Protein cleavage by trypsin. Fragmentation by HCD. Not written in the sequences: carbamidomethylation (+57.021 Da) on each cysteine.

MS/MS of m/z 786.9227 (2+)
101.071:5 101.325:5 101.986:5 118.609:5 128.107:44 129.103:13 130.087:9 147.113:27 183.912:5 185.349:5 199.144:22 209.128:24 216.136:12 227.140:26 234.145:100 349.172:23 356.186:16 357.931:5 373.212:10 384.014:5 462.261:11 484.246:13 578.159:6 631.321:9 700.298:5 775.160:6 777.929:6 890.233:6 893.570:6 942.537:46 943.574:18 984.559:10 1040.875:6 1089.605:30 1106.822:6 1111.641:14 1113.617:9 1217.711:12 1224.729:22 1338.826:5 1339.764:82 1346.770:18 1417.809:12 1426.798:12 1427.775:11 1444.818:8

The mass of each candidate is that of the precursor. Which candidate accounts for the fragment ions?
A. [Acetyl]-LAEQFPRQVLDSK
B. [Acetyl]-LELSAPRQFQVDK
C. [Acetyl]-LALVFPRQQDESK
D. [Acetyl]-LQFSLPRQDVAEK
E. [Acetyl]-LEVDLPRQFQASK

A, namely [Acetyl]-LAEQFPRQVLDSK. b and y ions matched: 9 for A, 1 for B, 3 for C, 1 for D and 2 for E.

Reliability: 99%
Peaks accounted for: y1 +K = 147.113, y2 +S = 234.145, y3 +D = 349.172, y4 +L = 462.261, y8 = 942.537, y9 +F = 1089.605, b2 +[Acetyl]-LA = 227.140, b3 +E = 356.186, b4 +Q = 484.246, y1-H2O = 129.103, y1-NH3 = 130.087, y2-H2O = 216.136, b2-H2O = 209.128, a1 = 128.107, a2 = 199.144, parent-H2O++ = 777.929, imm(Q) = 101.071